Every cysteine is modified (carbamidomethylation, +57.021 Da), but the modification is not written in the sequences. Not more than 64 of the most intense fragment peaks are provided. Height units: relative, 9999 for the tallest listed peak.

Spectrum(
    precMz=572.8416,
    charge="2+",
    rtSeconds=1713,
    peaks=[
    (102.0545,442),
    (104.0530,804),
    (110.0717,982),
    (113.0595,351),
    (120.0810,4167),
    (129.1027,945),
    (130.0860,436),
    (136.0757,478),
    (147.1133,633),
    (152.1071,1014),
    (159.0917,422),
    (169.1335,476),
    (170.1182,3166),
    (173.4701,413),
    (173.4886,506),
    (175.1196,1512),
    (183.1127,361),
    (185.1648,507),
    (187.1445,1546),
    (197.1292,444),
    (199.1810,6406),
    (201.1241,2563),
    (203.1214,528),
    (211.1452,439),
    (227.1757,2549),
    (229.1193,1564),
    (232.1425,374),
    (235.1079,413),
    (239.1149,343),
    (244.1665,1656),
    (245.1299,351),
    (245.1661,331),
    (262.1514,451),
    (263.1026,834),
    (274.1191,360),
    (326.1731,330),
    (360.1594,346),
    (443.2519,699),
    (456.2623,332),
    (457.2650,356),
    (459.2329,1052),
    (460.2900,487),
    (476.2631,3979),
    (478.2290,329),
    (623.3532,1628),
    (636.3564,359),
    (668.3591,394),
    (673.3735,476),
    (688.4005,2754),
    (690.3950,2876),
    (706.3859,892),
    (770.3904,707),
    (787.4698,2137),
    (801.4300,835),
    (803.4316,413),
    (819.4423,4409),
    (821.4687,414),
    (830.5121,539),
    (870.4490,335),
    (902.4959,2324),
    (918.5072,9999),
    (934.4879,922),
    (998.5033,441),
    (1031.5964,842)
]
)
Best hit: IIVEK(+86.04)PFGR
Certainty: probable
Other possibilities: none in contention
Matched intensity: 56%; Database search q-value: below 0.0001; Observed mass: 1143.669 Da; Order not fixed by the main ion series: P6-F7
Interpreted peaks: [(918.5072, "y7"), (199.1810, "a2"), (819.4423, "y6"), (120.0810, "Imm-F"), (476.2631, "y4"), (690.3950, "y5"), (201.1241, "int VE-CO"), (227.1757, "b2"), (229.1193, "int VE"), (175.1196, "y1"), (459.2329, "y4-NH3"), (1031.5964, "y8"), (801.4300, "y6-H2O"), (443.2519, "int VEK(+86.04)"), (673.3735, "y5-NH3"), (102.0545, "Imm-E"), (232.1425, "y2"), (245.1299, "int PF")]

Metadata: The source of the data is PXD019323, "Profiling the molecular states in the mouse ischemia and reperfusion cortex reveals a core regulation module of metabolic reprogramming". This sample is of Mus musculus origin. The sample was digested using trypsin. Spectra were acquired by HCD fragmentation; the instrument was Q Exactive Plus.